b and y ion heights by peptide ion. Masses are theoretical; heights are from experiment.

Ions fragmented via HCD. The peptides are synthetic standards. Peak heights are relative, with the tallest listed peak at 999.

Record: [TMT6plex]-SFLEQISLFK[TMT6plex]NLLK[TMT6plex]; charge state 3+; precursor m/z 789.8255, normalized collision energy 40
MZ 317.202 INT 699 b1
MZ 376.276 INT 999 y1
MZ 464.271 INT 709 b2
MZ 489.360 INT 609 y2
MZ 537.376 INT 230 y5^2+
MZ 577.355 INT 579 b3
MZ 602.444 INT 280 y3
MZ 610.910 INT 150 y6^2+
MZ 667.452 INT 180 y7^2+
MZ 706.397 INT 909 b4
MZ 710.968 INT 300 y8^2+
MZ 716.487 INT 500 y4
MZ 826.495 INT 180 b10^2+
MZ 834.456 INT 999 b5
MZ 883.516 INT 400 b11^2+
MZ 896.061 INT 140 y11^2+
MZ 940.058 INT 200 b12^2+
MZ 947.540 INT 470 b6
MZ 952.603 INT 80 y12^2+
MZ 996.600 INT 90 b13^2+
MZ 1026.137 INT 140 y13^2+
MZ 1034.572 INT 330 b7
MZ 1073.745 INT 280 y5
MZ 1147.656 INT 210 b8
MZ 1220.813 INT 180 y6
MZ 1294.724 INT 210 b9
MZ 1420.929 INT 240 y8

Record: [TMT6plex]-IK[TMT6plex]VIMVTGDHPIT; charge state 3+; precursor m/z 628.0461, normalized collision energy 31
MZ 233.150 INT 30 y2
MZ 330.202 INT 380 y3
MZ 343.254 INT 80 b1
MZ 350.760 INT 20 b2^2+
MZ 400.294 INT 60 b3^2+
MZ 456.836 INT 100 b4^2+
MZ 467.261 INT 20 y4
MZ 522.356 INT 90 b5^2+
MZ 571.890 INT 120 b6^2+
MZ 650.925 INT 30 b8^2+
MZ 708.438 INT 999 b9^2+
MZ 770.442 INT 20 y12^2+
MZ 776.968 INT 519 b10^2+
MZ 970.466 INT 30 y9
MZ 1043.705 INT 10 b5
MZ 1142.774 INT 10 b6
MZ 1415.870 INT 70 b9

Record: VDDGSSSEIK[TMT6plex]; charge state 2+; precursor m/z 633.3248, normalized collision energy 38
MZ 215.103 INT 200 b2
MZ 330.130 INT 100 b3
MZ 376.276 INT 999 y1
MZ 387.151 INT 40 b4
MZ 474.183 INT 30 b5
MZ 489.360 INT 809 y2
MZ 618.402 INT 420 y3
MZ 705.434 INT 639 y4
MZ 792.466 INT 619 y5
MZ 879.498 INT 180 y6
MZ 936.520 INT 160 y7
MZ 1051.547 INT 90 y8
MZ 1166.574 INT 50 y9

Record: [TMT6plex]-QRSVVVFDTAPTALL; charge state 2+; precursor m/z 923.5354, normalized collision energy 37
MZ 132.102 INT 10 y1
MZ 245.186 INT 80 y2
MZ 316.223 INT 10 y3
MZ 358.229 INT 20 b1
MZ 417.271 INT 10 y4
MZ 514.324 INT 150 y5
MZ 523.321 INT 100 b7^2+
MZ 580.835 INT 999 b8^2+
MZ 601.362 INT 20 b3
MZ 631.359 INT 589 b9^2+
MZ 700.430 INT 40 b4
MZ 715.404 INT 120 b11^2+
MZ 765.927 INT 280 b12^2+
MZ 799.499 INT 80 b5
MZ 801.435 INT 100 y8
MZ 857.988 INT 20 b14^2+
MZ 898.567 INT 90 b6
MZ 1045.636 INT 40 b7
MZ 1160.662 INT 340 b8
MZ 1261.710 INT 130 b9
MZ 1332.741 INT 300 y13
MZ 1601.885 INT 10 b13

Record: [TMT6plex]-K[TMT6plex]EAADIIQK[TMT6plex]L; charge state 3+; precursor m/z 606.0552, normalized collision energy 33
MZ 294.218 INT 20 b1^2+
MZ 309.213 INT 10 y3^2+
MZ 358.739 INT 110 b2^2+
MZ 365.755 INT 10 y4^2+
MZ 394.258 INT 100 b3^2+
MZ 429.776 INT 80 b4^2+
MZ 487.290 INT 999 b5^2+
MZ 489.360 INT 140 y2
MZ 543.832 INT 370 b6^2+
MZ 600.374 INT 470 b7^2+
MZ 617.418 INT 230 y3
MZ 664.403 INT 90 b8^2+
MZ 730.502 INT 110 y4
MZ 843.586 INT 110 y5
MZ 958.613 INT 20 y6
MZ 973.572 INT 30 b5
MZ 1029.651 INT 20 y7
MZ 1086.656 INT 20 b6
MZ 1100.688 INT 20 y8
MZ 1199.740 INT 10 b7

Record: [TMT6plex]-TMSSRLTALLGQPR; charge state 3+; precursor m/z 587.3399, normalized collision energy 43
MZ 175.119 INT 999 y1
MZ 272.172 INT 710 y2
MZ 331.218 INT 394 b1
MZ 396.715 INT 447 b5^2+
MZ 400.230 INT 53 y3
MZ 457.252 INT 815 y4
MZ 462.258 INT 447 b2
MZ 503.781 INT 210 b7^2+
MZ 539.300 INT 552 b8^2+
MZ 549.290 INT 500 b3
MZ 570.336 INT 946 y5
MZ 595.842 INT 841 b9^2+
MZ 606.365 INT 53 y11^2+
MZ 636.322 INT 263 b4
MZ 649.881 INT 105 y12^2+
MZ 652.384 INT 342 b10^2+
MZ 680.895 INT 500 b11^2+
MZ 683.420 INT 579 y6
MZ 715.401 INT 184 y13^2+
MZ 744.924 INT 210 b12^2+
MZ 754.457 INT 605 y7
MZ 793.450 INT 210 b13^2+
MZ 855.505 INT 579 y8
MZ 968.589 INT 315 y9
MZ 1077.592 INT 53 b8

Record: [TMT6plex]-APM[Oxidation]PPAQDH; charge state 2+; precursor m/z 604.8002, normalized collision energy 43
MZ 156.077 INT 999 y1
MZ 271.104 INT 230 y2
MZ 301.207 INT 460 b1
MZ 398.260 INT 100 b2
MZ 399.162 INT 40 y3
MZ 470.199 INT 40 y4
MZ 545.295 INT 360 b3
MZ 567.252 INT 100 y5
MZ 642.348 INT 20 b4
MZ 664.305 INT 260 y6

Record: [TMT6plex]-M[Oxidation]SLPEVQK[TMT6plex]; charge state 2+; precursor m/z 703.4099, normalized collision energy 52
MZ 376.276 INT 999 y1
MZ 377.206 INT 290 b1
MZ 464.238 INT 180 b2
MZ 504.334 INT 559 y2
MZ 515.311 INT 10 y7^2+
MZ 577.322 INT 30 b3
MZ 603.403 INT 290 y3
MZ 674.374 INT 10 b4
MZ 732.445 INT 70 y4
MZ 829.498 INT 240 y5
MZ 942.582 INT 90 y6

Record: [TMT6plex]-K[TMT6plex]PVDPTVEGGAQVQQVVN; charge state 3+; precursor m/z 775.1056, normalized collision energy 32
MZ 133.061 INT 110 y1
MZ 232.129 INT 120 y2
MZ 294.218 INT 10 b1^2+
MZ 331.198 INT 20 y3
MZ 392.278 INT 10 b3^2+
MZ 449.792 INT 440 b4^2+
MZ 459.256 INT 20 y4
MZ 548.842 INT 80 b6^2+
MZ 587.428 INT 100 b1
MZ 598.376 INT 210 b7^2+
MZ 662.897 INT 250 b8^2+
MZ 691.408 INT 110 b9^2+
MZ 719.919 INT 509 b10^2+
MZ 755.438 INT 490 b11^2+
MZ 783.549 INT 20 b3
MZ 819.467 INT 999 b12^2+
MZ 869.001 INT 290 b13^2+
MZ 898.576 INT 130 b4
MZ 933.030 INT 120 b14^2+
MZ 997.060 INT 40 b15^2+
MZ 1195.745 INT 20 b7

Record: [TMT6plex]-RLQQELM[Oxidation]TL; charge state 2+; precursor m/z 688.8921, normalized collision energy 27
MZ 132.102 INT 20 y1
MZ 233.150 INT 280 y2
MZ 378.240 INT 40 b4^2+
MZ 380.185 INT 140 y3
MZ 386.271 INT 80 b1
MZ 442.761 INT 290 b5^2+
MZ 493.269 INT 40 y4
MZ 499.303 INT 260 b6^2+
MZ 572.821 INT 999 b7^2+
MZ 623.345 INT 799 b8^2+
MZ 627.414 INT 60 b3
MZ 750.370 INT 10 y6
MZ 755.473 INT 30 b4
MZ 884.515 INT 60 b5
MZ 997.599 INT 70 b6
MZ 1144.635 INT 50 b7